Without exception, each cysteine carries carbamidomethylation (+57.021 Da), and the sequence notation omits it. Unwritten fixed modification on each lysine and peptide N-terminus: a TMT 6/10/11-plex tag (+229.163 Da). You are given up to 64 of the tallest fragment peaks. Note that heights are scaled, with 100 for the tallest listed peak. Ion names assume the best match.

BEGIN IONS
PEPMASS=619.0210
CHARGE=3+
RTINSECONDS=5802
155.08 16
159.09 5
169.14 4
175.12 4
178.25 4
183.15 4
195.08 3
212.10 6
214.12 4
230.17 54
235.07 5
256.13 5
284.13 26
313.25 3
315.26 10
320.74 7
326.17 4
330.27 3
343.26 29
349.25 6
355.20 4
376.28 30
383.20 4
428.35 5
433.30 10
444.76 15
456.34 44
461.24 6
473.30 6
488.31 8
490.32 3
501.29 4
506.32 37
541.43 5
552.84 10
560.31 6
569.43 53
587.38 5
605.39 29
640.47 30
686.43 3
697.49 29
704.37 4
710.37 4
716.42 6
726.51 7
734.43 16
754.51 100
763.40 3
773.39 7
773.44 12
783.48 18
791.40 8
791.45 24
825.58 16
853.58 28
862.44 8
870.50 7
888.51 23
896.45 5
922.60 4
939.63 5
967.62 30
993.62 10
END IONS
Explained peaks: 175.12 y1 | 686.43 y6 | 783.48 y7 | 993.62 y9 | 461.24 b2 | 560.31 b3 | 704.37 b5 | 791.40 b6 | 862.44 b7 | 488.31 y9-H2O++ | 773.39 b6-H2O | 763.40 a6 | 230.17 cleaved tag
Best match: ACVSGSAPLPVEVALR - high
Mods: only the fixed ones | Formula: C78[13C]4H140N21[15N]O24S | Calculated monoisotopic mass: 1854.0236 Da | Mass error: +9.5 ppm | Cleavages seen: 8 of 15 | Protein match: AMP-dependent synthetase and ligase (Dhaf_3638, B8FQW8) | Residues: 306-321 | Observed mass: 1854.041 Da

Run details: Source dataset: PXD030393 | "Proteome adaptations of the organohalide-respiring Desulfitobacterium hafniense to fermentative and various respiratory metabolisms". Species: Desulfitobacterium hafniense DCB-2. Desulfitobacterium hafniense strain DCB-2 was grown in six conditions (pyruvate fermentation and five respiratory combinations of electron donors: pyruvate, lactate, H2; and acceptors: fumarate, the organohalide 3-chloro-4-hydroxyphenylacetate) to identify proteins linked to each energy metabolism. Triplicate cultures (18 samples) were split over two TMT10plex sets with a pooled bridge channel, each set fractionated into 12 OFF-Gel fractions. Sample details: strain: DCB-2; material: cells; extract: OFF-Gel peptide fraction; fraction: 07. Enzyme used for proteolysis: trypsin. The mass spectrometer used was Orbitrap Fusion Lumos, with HCD as the fragmentation method.